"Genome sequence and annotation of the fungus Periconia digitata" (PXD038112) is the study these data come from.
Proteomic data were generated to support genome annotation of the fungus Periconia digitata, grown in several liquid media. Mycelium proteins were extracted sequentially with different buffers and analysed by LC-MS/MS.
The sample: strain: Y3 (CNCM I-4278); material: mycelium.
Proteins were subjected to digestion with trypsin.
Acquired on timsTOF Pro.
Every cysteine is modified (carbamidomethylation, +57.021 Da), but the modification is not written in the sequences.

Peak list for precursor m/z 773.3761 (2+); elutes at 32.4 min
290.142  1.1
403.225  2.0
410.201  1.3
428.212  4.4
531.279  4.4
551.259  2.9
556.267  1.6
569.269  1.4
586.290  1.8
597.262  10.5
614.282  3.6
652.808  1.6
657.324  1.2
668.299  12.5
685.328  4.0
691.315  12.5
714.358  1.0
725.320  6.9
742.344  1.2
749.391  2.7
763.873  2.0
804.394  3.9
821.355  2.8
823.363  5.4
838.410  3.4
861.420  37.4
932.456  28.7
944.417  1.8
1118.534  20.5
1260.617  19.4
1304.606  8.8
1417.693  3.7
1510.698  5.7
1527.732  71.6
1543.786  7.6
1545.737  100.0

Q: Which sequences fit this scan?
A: QLGEWAGLCQLDR (secure)

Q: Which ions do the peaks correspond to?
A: 1545.737 (precursor), 861.420 (y7), 932.456 (y8), 1118.534 (y9), 691.315 (y5), 668.299 (b6-NH3), 597.262 (b5-NH3), 1304.606 (y11), 725.320 (b7-NH3), 531.279 (y4), 428.212 (b4), 685.328 (b6), 804.394 (y6), 1417.693 (y12), 614.282 (b5), 838.410 (b8-NH3), 551.259 (y9-NH3(2+)), 403.225 (y3), 652.808 (y11(2+)), 410.201 (b4-H2O), 742.344 (b7), 290.142 (y2)

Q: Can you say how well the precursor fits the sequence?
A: Calculated m/z: 773.3776; error: -1.9 ppm.

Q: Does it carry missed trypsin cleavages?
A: None were missed.

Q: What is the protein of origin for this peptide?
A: 40S ribosomal protein S12 (PDIGIT_LOCUS6139, A0A9W4UF03), residues 101 to 113.